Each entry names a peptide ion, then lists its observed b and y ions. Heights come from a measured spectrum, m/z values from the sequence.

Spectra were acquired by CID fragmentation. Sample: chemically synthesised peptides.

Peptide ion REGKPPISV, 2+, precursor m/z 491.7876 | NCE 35
205.118 (20) = y2;
284.664 (40) = b5++;
286.151 (10) = b2;
333.190 (70) = b6++;
389.732 (999) = b7++;
413.737 (10) = y8++;
415.255 (30) = y4;
433.248 (220) = b8++;
471.267 (260) = b4;
512.308 (220) = y5;
568.320 (20) = b5;
697.424 (10) = y7;
778.457 (30) = b7;
826.467 (20) = y8

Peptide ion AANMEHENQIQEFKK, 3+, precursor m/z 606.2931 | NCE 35
257.124 (30) = b3;
275.208 (10) = y2;
276.163 (10) = y4++;
388.165 (20) = b4;
396.734 (20) = y6++;
422.276 (40) = y3;
449.180 (20) = b8++;
460.764 (10) = y7++;
513.209 (130) = b9++;
517.208 (20) = b5;
517.785 (50) = y8++;
551.319 (70) = y4;
569.751 (30) = b10++;
633.780 (20) = b11++;
650.836 (200) = y10++;
654.266 (20) = b6;
679.377 (200) = y5;
698.302 (30) = b12++;
715.357 (240) = y11++;
771.836 (50) = b13++;
780.877 (340) = y12++;
783.309 (20) = b7;
792.461 (80) = y6;
837.899 (999) = y13++;
873.417 (100) = y14++;
897.352 (20) = b8;
1025.411 (80) = b9;
1138.495 (20) = b10

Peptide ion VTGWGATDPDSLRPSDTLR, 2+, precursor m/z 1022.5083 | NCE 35
389.251 (180) = y3;
444.224 (20) = b4;
501.246 (10) = b5;
522.793 (130) = y9++;
572.283 (30) = b6;
628.833 (999) = y11++;
688.362 (130) = y6;
770.873 (90) = b15++;
772.389 (20) = y14++;
788.357 (210) = b8;
800.900 (20) = y15++;
828.387 (10) = b16++;
922.450 (30) = y17++;
1000.437 (130) = b10;
1044.580 (190) = y9;
1256.659 (440) = y11;
1356.654 (50) = b13;
1655.766 (120) = b16;
1869.898 (10) = b18

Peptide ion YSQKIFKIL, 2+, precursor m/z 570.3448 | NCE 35
245.186 (110) = y2;
251.103 (40) = b2;
373.281 (50) = y3;
379.161 (20) = b3;
445.297 (40) = y7++;
448.255 (80) = b7++;
488.813 (80) = y8++;
504.797 (999) = b8++;
507.256 (50) = b4;
520.349 (80) = y4;
620.340 (120) = b5;
633.433 (50) = y5;
761.528 (60) = y6;
767.409 (140) = b6;
889.587 (30) = y7;
895.504 (190) = b7;
1008.588 (30) = b8

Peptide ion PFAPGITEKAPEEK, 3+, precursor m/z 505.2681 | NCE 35
147.113 (20) = y1;
245.128 (190) = b2;
276.155 (180) = y2;
316.166 (190) = b3;
351.195 (40) = y6++;
405.198 (100) = y3;
413.218 (160) = b4;
415.716 (50) = y7++;
466.240 (150) = y8++;
470.240 (120) = b5;
471.258 (110) = b9++;
522.782 (40) = y9++;
551.293 (70) = y10++;
555.303 (110) = b11++;
573.288 (150) = y5;
583.324 (150) = b6;
599.819 (999) = y11++;
619.824 (240) = b12++;
635.338 (729) = y12++;
684.372 (490) = b7;
701.383 (120) = y6;
708.872 (330) = y13++;
813.414 (40) = b8;
830.425 (50) = y7;
931.473 (50) = y8;
941.509 (10) = b9;
1012.546 (20) = b10

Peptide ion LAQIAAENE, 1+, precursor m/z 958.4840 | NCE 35
313.187 (50) = b3;
426.271 (50) = b4;
462.183 (40) = y4;
497.308 (220) = b5;
533.220 (80) = y5;
568.345 (320) = b6;
646.304 (200) = y6;
697.388 (999) = b7;
774.363 (190) = y7;
811.431 (509) = b8;
845.400 (20) = y8

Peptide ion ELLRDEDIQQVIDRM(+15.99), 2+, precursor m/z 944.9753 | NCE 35
322.154 (115) = y2;
627.346 (154) = b5;
756.389 (77) = b6;
862.452 (269) = b14++;
871.416 (999) = b7;
880.454 (192) = y14++;
905.451 (307) = y7;
984.500 (38) = b8;
1018.535 (500) = y8;
1112.558 (38) = b9;
1133.562 (77) = y9;
1262.604 (77) = y10;
1339.685 (38) = b11;
1567.796 (269) = b13

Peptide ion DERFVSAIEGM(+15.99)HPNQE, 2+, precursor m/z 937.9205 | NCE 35
276.119 (20) = y2;
390.162 (30) = y3;
401.178 (30) = b3;
487.215 (290) = y4;
524.259 (10) = b9++;
548.246 (30) = b4;
552.770 (20) = b10++;
624.274 (80) = y5;
626.287 (30) = b11++;
647.315 (90) = b5;
694.817 (40) = b12++;
734.347 (70) = b6;
737.835 (20) = y13++;
743.343 (60) = b13++;
771.309 (30) = y6;
800.365 (160) = b14++;
805.384 (110) = b7;
815.886 (90) = y14++;
828.331 (220) = y7;
864.394 (609) = b15++;
880.407 (999) = y15++;
918.468 (240) = b8;
957.373 (70) = y8;
1047.510 (320) = b9;
1070.457 (50) = y9;
1104.532 (40) = b10;
1141.494 (50) = y10;
1228.526 (90) = y11;
1251.567 (130) = b11;
1327.595 (20) = y12;
1388.626 (450) = b12;
1474.663 (20) = y13

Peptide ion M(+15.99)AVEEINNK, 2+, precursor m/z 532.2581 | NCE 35
219.080 (220) = b2;
244.645 (10) = y4++;
261.156 (40) = y2;
318.148 (460) = b3;
375.199 (230) = y3;
423.222 (40) = y7++;
447.191 (100) = b4;
458.740 (10) = y8++;
488.283 (190) = y4;
576.233 (80) = b5;
617.325 (250) = y5;
689.317 (130) = b6;
746.368 (999) = y6;
803.360 (40) = b7;
845.436 (529) = y7;
916.473 (60) = y8;
917.403 (50) = b8

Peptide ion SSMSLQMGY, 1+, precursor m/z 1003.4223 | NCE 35
370.143 (30) = y3;
393.144 (20) = b4;
498.202 (240) = y4;
506.228 (100) = b5;
611.286 (60) = y5;
634.286 (270) = b6;
698.318 (80) = y6;
765.327 (809) = b7;
822.348 (999) = b8;
829.358 (140) = y7